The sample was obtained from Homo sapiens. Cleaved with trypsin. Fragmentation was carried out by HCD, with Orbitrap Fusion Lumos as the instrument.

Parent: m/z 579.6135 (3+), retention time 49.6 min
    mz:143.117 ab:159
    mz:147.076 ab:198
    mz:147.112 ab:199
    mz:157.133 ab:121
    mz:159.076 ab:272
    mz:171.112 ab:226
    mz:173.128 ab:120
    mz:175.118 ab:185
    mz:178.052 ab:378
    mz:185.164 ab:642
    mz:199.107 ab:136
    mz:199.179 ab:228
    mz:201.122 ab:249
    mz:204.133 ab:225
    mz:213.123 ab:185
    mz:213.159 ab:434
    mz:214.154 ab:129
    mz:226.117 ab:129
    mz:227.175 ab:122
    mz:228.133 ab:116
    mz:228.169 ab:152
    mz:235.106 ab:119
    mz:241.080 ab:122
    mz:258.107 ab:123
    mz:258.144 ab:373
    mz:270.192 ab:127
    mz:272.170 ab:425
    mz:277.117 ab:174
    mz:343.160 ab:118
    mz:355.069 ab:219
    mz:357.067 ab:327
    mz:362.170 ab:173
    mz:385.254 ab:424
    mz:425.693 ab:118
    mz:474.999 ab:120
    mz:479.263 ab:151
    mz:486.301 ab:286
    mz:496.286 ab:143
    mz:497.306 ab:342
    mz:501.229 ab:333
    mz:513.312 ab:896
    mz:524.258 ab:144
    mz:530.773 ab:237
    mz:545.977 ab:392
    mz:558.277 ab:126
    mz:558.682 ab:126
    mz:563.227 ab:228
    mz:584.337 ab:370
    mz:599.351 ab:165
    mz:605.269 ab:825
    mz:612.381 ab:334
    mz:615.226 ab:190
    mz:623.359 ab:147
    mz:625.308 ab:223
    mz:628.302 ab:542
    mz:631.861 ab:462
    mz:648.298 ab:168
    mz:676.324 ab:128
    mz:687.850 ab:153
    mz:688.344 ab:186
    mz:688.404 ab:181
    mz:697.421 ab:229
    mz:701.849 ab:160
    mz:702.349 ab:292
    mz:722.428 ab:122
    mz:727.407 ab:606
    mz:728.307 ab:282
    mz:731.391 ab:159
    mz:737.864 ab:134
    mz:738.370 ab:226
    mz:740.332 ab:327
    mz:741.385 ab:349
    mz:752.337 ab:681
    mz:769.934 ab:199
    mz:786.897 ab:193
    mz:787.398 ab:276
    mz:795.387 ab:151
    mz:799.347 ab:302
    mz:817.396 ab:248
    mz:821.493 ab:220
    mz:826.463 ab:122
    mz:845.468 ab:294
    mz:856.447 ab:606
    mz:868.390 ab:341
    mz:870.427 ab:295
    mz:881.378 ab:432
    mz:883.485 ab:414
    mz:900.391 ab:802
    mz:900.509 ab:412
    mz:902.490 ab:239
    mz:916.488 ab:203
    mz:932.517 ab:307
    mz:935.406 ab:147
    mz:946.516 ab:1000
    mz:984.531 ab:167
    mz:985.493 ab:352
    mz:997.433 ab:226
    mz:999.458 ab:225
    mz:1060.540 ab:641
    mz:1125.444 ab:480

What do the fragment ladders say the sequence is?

The precursor ion at m/z 579.6135 carries charge 3+, so its neutral mass is 1735.819 Da.

The y series is read from the C-terminus and starts from water plus a proton (19.018):
y1 175.118: +156.100 = R
y2 272.170: +97.052 = P
y3 385.254: +113.084 = L/I
y4 513.312: +128.058 = Q
y5 612.381: +99.069 = V
y6 727.407: +115.026 = D
y7 856.447: +129.040 = E
y8 985.493: +129.046 = E
Intact peptide (MH+) less the final y ion: 751.33 = an unread stretch

b ladder from the N-terminus, baseline proton = 1.007:
b? 605.269: +604.262 = an unread stretch
b? 752.337: +147.068 = F
b? 881.378: +129.041 = E
b? 1125.444: +244.066 = a mass that would fit D + E

Reading, N- to C-terminus: [gap 604.262]FEEDVQLPR (unresolved stretches are given as masses). I and L are not distinguished.

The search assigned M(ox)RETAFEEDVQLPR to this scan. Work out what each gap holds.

The gap of 604.262 is M(ox)RETA, calculated 604.264.
Calculated mass 1735.820 Da; observed 1735.819 Da.

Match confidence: 99%
Ions assigned: y1 at 175.12, y2 at 272.17, internal DVQ at 343.16, y3 at 385.25, y4-NH3 at 496.29, y4 at 513.31, prec-CH4SO+++ at 558.28, b9++ at 563.23, b5 at 605.27, y5 at 612.38, y6 at 727.41, b6 at 752.34, y7 at 856.45, b7 at 881.38, y8 at 985.49, b9 at 1125.44
Probably mixed in: GREDVALEQDTYWR (3+, m/z 579.95): y3 at 524.26, y4 at 625.31, b6 at 628.30, y5 at 740.33, b7 at 741.39, y6 at 868.39, b8 at 870.43, y7 at 997.43